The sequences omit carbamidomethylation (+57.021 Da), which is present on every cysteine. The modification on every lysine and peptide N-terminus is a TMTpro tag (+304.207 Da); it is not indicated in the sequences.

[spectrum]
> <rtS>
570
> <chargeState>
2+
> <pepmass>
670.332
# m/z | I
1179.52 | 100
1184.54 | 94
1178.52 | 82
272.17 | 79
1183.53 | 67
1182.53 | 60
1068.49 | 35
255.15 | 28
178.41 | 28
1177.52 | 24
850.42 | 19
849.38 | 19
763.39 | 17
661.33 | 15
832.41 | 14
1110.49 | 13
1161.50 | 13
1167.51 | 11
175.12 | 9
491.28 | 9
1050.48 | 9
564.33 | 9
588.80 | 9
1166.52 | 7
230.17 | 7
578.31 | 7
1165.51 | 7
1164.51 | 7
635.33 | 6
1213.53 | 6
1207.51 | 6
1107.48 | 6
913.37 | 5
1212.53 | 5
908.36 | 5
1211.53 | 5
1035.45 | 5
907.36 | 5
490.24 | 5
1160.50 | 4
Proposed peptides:
  GESGQSW(+31.99)PR [fairly high, 90%]
Modifications: dioxidation on W7
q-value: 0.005
Protein: Prostaglandin E synthase 3 (PTGES3, Q15185)
Residues: 80-88
Residues the ladder does not order: G1-E2
Assignments:
175.12 → y1
255.15 → y2-NH3
272.17 → y2
490.24 → y3
491.28 → b2
578.31 → b3
635.33 → b4
661.33 → precursor-H2O 2+
763.39 → b5
832.41 → b6-H2O
849.38 → y7
850.42 → b6
1050.48 → b7-H2O
1068.49 → b7

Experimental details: Derived from Homo sapiens. Sample details: strain: HCT116; material: cell lysate; extract: soluble fraction after 48-58 °C heat gradient; multiplexed treatments: water control, O-acetyl-ADP-ribose, ADP-ribose, nicotinamide, NAD, AMP (1 mM each). The proteins had been digested by trypsin. Fragmentation was carried out by HCD, with Orbitrap Fusion Lumos as the instrument.